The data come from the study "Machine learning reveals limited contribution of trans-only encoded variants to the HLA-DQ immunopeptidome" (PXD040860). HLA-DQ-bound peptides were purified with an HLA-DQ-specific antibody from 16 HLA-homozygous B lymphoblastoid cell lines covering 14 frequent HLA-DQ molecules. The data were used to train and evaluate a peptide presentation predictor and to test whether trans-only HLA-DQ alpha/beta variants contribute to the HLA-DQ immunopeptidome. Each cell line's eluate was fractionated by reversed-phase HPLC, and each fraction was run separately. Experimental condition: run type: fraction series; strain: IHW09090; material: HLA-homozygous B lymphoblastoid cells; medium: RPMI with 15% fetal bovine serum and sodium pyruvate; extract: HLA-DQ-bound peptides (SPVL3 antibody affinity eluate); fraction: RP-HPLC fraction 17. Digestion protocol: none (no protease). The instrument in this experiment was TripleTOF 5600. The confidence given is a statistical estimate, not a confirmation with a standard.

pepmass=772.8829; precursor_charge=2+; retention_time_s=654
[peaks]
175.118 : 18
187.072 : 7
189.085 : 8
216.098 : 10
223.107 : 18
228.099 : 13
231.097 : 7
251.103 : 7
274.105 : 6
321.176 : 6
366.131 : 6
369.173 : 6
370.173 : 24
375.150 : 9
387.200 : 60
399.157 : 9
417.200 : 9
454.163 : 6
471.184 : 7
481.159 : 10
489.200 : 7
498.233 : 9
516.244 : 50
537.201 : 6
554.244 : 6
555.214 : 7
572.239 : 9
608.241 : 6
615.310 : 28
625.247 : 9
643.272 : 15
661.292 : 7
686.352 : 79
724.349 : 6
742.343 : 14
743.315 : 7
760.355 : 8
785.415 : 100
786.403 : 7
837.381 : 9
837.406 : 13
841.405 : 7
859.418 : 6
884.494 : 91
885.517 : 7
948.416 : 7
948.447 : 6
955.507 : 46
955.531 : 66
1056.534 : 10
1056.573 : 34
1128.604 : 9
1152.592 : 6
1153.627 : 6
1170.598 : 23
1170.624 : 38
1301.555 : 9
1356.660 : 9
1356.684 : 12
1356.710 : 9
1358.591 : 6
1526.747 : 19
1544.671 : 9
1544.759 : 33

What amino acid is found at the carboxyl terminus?
R, arginine.

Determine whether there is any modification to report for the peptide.
No, none to report.

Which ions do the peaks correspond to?
y1 +R 175.12
y3 +PD 387.20
y4 +E 516.24
y5 +V 615.31
y6 +A 686.35
y7 +V 785.42
y8 +V 884.49
y9 +A 955.53
y10 +T 1056.57
y11 +N 1170.62
y13 +GE 1356.68
b2 +TS 189.09
b4 +GE 375.15
b5 +N 489.20
b8 +TAV 760.36
b9 +V 859.42
y3-NH3 370.17
y4-H2O 498.23
y11-H2O 1152.59
b3-H2O 228.10
b5-H2O 471.18
b6-H2O 572.24
b7-H2O 643.27
b8-H2O 742.34
b8-NH3 743.32
b9-H2O 841.41
p 1544.76
int GE 187.07
int NT 216.10
int SGE 274.11

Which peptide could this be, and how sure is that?
1) TSGENTAVVAVEPDR - 99%

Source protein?
Syndecan-1 (SDC1, P18827), residues 215 to 229.

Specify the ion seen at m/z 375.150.
The peak at m/z 375.150 is b4: the first 4 residues (TSGE), charge 1+.

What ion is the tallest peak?
m/z 785.415 represents y7, namely the last 7 residues (VAVEPDR), charge 1+.

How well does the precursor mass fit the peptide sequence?
The m/z calculates to 772.8812, so the error is +2.2 ppm.